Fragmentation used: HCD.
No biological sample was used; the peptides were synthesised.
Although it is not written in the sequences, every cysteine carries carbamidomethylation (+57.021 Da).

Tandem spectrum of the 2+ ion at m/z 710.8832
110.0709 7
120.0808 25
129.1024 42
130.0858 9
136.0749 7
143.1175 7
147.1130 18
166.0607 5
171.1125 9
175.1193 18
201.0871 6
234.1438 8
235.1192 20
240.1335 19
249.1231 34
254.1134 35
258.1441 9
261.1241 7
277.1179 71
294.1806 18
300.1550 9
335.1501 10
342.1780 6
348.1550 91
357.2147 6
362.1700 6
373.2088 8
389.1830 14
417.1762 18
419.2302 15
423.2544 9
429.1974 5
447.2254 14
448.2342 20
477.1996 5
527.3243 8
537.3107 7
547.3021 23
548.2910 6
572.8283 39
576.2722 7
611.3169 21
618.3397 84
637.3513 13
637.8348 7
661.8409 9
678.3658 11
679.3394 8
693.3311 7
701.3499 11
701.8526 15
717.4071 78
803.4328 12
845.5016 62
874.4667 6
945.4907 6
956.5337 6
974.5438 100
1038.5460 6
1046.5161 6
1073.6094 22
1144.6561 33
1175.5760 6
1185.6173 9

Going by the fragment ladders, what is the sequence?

The precursor has m/z 710.8832 and charge 2+, which gives a neutral mass of 1419.752 Da.

Stepping through the y ions from the C-terminus, beginning from water plus a proton (19.018):
y1 175.1193: +156.1015 = R
y2 335.1501: +160.0308 = C(+57.02)
y3 448.2342: +113.0841 = L/I
y4 547.3021: +99.0679 = V
y5 618.3397: +71.0376 = A
y6 717.4071: +99.0674 = V
y7 845.5016: +128.0945 = K
y8 974.5438: +129.0422 = E
y9 1073.6094: +99.0656 = V
y10 1144.6561: +71.0467 = A
Intact peptide (MH+) less the final y ion: 276.10 = a gap, perhaps E + F

b series | from N-terminus | start H+ (1.007):
b2 277.1179: +276.1106 = a gap, perhaps E + F
b3 348.1550: +71.0371 = A
b4 447.2254: +99.0704 = V
b5 576.2722: +129.0468 = E
b7 803.4328: +227.1606 = a gap, perhaps K + V
b8 874.4667: +71.0339 = A

These steps get as far as [gap 276.1106]AVEKVAVLCR, leaving the gaps open. Each L may be isoleucine.

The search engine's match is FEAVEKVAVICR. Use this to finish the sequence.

276.1106: FE, 276.111 by calculation
The whole peptide comes to 1419.754 Da, against 1419.752 measured.

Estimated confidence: confident
Ions assigned: imm(F) at 120.0808, int(AV-CO) at 143.1175, int(AV) at 171.1125, y1 at 175.1193, int(EA) at 201.0871, int(EK-H2O) at 240.1335, a2 at 249.1231, int(EK) at 258.1441, b2 at 277.1179, int(EAV) at 300.1550, y2 at 335.1501, b3 at 348.1550, int(VEK) at 357.2147, a4 at 419.2302, y7^2 at 423.2544, int(EAVE) at 429.1974, b4 at 447.2254, y3 at 448.2342, y9^2 at 537.3107, y4 at 547.3021, y10^2 at 572.8283, b5 at 576.2722, y5 at 618.3397, y11^2 at 637.3513, y6 at 717.4071, b7 at 803.4328, y7 at 845.5016, b8 at 874.4667, y8-H2O at 956.5337, y8 at 974.5438, y9 at 1073.6094, y10 at 1144.6561